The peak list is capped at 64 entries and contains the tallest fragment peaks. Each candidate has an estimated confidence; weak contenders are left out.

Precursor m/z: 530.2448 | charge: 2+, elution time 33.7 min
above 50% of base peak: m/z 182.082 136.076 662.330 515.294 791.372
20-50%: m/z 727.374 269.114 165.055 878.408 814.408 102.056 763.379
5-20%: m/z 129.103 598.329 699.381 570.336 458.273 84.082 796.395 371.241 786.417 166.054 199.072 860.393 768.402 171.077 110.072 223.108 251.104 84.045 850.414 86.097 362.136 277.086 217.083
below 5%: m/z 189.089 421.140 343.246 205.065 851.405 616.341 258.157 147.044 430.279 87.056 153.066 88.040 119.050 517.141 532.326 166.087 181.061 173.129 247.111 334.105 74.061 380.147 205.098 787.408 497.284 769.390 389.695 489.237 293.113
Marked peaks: 182.08 (y1 +Y), 269.11 (y2 +S), 258.16 (b2 +RT), 371.24 (b3 +L), 458.27 (b4 +S), 515.29 (b5 +G), 662.33 (b6 +M(+15.99)), 791.37 (b7 +E), 878.41 (b8 +S), 251.10 (y2-H2O), 380.15 (y3-H2O), 497.28 (b5-H2O), 598.33 (b6-CH4SO), 727.37 (b7-CH4SO), 814.41 (b8-CH4SO), 860.39 (b8-H2O), 343.25 (a3), 430.28 (a4), 763.38 (a7), 850.41 (a8), 189.09 (internal ES-CO), 199.07 (internal ES-H2O), 205.07 (internal GM(+15.99)), 217.08 (internal ES), 277.09 (internal M(+15.99)E), 334.11 (internal GM(+15.99)E), 421.14 (internal SGM(+15.99)E), 74.06 (immonium T), 84.05 (immonium E-H2O), 86.10 (immonium L/I), 102.06 (immonium E), 136.08 (immonium Y)
Best candidate: RTLSGM(+15.99)ESY (firm, 99%)
Modifications: oxidation on M6 | Elemental formula: C43H70N12O17S | Monoisotopic mass: 1058.4703 Da | Precursor error: +4.5 ppm | Matched intensity: 75% | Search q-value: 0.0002 | Taxon: Homo sapiens | Neutral mass: 1058.475 Da

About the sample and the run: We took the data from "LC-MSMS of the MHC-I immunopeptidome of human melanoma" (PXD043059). Sample from Homo sapiens. Recorded for this sample: extract: MHC class I immunoprecipitated peptides. The analysis was done without digesting the sample with a protease. MS/MS acquired on orbitrap.